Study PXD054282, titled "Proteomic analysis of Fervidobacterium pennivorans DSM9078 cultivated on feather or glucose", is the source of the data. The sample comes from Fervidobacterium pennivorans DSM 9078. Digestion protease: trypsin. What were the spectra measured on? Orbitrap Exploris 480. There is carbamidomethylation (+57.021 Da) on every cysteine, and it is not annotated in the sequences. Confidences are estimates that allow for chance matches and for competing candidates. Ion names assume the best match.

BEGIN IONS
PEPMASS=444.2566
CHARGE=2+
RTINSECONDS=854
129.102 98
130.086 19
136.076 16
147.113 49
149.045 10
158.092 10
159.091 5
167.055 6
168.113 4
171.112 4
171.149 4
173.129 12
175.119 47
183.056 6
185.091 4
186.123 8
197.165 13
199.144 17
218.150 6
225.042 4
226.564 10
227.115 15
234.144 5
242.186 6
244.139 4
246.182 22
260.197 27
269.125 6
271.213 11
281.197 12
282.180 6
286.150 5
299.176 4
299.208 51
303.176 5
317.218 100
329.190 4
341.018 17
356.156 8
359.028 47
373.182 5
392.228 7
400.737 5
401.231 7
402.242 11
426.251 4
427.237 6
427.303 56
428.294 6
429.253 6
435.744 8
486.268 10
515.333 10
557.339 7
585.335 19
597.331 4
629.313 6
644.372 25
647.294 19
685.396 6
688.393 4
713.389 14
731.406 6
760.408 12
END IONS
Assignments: 175.12: y1; 303.18: y2; 402.24: y3; 515.33: y4; 644.37: y5; 400.74: y6(2+); 244.14: b2; 373.18: b3; 486.27: b4; 585.34: b5; 713.39: b6; 158.09: y1-NH3; 286.15: y2-NH3; 392.23: y6-NH3(2+); 227.12: b2-NH3; 356.16: b3-NH3; 557.34: a5; 685.40: a6; 435.74: p-NH3(2+)
Candidate peptides:
1. SREIVQR - almost certain
Mods: none | Molecular formula: C36H66N14O12 | Calculated monoisotopic mass: 886.4985 Da | Precursor mass error: +0.2 ppm | From protein: Histidine ammonia-lyase (Ferpe_0368, H9UAG5) | Position in protein: 47-53 | Organism: Fervidobacterium pennivorans | Observed mass: 886.499 Da